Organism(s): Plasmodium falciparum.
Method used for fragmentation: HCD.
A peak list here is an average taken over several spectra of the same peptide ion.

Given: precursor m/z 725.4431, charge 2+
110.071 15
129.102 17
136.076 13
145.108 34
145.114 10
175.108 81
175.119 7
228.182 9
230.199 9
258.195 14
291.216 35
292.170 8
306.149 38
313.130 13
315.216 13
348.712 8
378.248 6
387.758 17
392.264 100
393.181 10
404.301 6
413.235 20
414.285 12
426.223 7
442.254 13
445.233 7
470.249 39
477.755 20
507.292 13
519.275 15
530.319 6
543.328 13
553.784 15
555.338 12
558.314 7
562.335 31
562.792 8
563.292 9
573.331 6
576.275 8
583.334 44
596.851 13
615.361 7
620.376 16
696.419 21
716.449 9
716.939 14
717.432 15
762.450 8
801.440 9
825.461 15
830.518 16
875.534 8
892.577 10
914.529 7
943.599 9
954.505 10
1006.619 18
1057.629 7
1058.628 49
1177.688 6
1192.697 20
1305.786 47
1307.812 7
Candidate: [iTRAQ4plex]-LWNK[iTRAQ4plex]LDTK[iTRAQ4plex] [confident, 99%]
Intensity explained: 37%
Cleavages seen: 7 of 7
From protein: Aminopeptidase N (M1AAP, O96935)
Protein's organism: Plasmodium falciparum
Order not shown by the fragments: none
Labelled peaks:
- 145.108: intact tag
- 230.199: a1
- 258.195: b1
- 291.216: y1
- 392.264: y2
- 507.292: y3
- 530.319: a3
- 558.314: b3
- 573.331: internal WNK[iTRAQ4plex]
- 596.851: y7++
- 615.361: internal NK[iTRAQ4plex]LD
- 620.376: y4
- 716.939: precursor-NH3++
- 717.432: precursor-NH3++ isotope
- 830.518: b4
- 892.577: y5
- 943.599: b5
- 1006.619: y6
- 1058.628: b6
- 1192.697: y7